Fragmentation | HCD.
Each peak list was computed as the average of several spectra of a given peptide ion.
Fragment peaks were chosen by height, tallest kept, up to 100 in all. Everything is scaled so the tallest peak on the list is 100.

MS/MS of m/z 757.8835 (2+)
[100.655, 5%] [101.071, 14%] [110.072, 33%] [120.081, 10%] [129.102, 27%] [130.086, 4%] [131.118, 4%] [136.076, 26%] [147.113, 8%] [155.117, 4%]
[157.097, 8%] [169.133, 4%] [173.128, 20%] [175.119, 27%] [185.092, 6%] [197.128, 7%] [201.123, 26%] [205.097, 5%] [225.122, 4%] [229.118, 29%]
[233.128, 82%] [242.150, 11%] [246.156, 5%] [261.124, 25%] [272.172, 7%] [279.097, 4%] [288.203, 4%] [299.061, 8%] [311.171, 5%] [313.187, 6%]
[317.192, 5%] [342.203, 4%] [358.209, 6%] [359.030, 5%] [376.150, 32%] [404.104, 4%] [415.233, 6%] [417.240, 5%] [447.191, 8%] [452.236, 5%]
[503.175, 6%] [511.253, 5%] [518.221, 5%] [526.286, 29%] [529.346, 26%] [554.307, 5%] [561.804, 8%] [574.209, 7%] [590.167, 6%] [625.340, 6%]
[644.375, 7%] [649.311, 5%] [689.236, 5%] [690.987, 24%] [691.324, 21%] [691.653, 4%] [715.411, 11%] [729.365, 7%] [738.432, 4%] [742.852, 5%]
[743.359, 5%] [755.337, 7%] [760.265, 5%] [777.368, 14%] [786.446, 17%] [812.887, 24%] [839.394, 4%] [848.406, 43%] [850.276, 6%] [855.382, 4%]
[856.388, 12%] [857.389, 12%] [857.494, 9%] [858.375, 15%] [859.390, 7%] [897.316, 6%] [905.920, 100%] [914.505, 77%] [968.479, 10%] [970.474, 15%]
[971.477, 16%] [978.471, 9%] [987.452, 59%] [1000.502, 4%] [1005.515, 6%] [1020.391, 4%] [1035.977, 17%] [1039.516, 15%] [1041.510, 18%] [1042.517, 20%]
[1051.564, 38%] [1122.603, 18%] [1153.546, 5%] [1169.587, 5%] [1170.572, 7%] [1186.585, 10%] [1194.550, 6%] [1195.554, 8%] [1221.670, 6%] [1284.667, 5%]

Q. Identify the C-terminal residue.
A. The residue is arginine (R).

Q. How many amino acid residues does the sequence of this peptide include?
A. Peptide length = 13 residues.

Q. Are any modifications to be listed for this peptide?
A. No modifications to list.

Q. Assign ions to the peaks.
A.
m/z 110.072: immonium H
m/z 175.119: y1
m/z 201.123: b2
m/z 173.128: a2
m/z 1039.516: y9
m/z 101.071: immonium Q
m/z 120.081: immonium F
m/z 1186.585: y10
m/z 968.479: y8
m/z 625.340: y5
m/z 311.171: b3-H2O
m/z 511.253: y9-H2O²⁺
m/z 554.307: y4
m/z 649.311: y11-NH3²⁺
m/z 288.203: y2
m/z 738.432: y6

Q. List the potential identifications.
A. LSQFADDLAHELR [99%]

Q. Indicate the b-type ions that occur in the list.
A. b2.

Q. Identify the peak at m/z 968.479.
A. The ion y8 accounts for m/z 968.479: the last 8 residues (DDLAHELR), charge 1+.

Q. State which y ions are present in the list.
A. y1, y2, y4, y5, y6, y8, y9 and y10.